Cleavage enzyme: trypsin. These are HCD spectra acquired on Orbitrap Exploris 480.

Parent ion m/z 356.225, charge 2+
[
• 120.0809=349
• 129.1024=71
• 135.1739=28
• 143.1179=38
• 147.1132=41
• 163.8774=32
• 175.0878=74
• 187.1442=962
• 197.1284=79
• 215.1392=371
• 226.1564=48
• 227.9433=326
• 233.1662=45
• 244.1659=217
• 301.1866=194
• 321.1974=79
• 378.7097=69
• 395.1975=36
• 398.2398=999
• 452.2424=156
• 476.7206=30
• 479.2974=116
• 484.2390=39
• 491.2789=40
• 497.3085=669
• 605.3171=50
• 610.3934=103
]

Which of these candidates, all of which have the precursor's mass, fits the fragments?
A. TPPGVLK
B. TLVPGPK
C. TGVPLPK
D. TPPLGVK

B, namely TLVPGPK. Number of matched b and y ions: 3 for A, 7 for B, 3 for C and 2 for D.

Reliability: 99%
Identified fragments:
ion	m/z
y4	398.2398
a2	187.1442
y5	497.3085
b2	215.1392
y2	244.1659
y3	301.1866
y6	610.3934
b2-H2O	197.1284
y1-H2O	129.1024
y2-H2O	226.1564
y1	147.1132